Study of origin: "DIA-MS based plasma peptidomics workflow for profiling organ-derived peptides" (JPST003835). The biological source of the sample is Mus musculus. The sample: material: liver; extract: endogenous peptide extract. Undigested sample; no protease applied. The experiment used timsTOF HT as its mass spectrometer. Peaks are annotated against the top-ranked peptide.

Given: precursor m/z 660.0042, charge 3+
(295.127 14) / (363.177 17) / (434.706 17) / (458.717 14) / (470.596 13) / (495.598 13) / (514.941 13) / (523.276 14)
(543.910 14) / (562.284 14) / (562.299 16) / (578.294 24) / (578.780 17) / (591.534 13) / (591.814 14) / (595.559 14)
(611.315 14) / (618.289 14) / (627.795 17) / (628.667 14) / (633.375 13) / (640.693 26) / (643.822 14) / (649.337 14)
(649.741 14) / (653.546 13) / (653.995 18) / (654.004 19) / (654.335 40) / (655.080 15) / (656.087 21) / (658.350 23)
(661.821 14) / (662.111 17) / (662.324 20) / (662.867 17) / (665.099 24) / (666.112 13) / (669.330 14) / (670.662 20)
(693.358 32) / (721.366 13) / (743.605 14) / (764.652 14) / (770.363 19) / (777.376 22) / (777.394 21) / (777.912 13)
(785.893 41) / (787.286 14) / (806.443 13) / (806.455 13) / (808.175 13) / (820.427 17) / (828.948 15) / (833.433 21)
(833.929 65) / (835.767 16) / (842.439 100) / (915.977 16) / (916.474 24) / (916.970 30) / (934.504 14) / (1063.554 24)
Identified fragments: 842.439 is b14++ | 833.929 is b14-NH3++ | 785.893 is b13++ | 654.335 is precursor-NH3+++ | 693.358 is y5 | 916.970 is y15-NH3++ | 916.474 is y7-H2O | 777.376 is b13-NH3++ | 833.433 is b14-H2O++ | 770.363 is b7-NH3 | 653.995 is precursor-H2O+++ | 915.977 is b15++ | 458.717 is b8++ | 934.504 is y7 | 295.127 is y2 | 669.330 is b6-NH3 | 523.276 is y8-NH3++ | 806.443 is y6 | 721.366 is b12++
ID: QQKEATTEQQLRELFE
Confidence: near certain
Modifications: none; Calculated monoisotopic mass: 1976.9803 Da; Intensity explained: 42%; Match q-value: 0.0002; From protein: Betaine--homocysteine S-methyltransferase 1 (Bhmt, O35490); Residues: 384-399; Precursor neutral mass: 1976.991 Da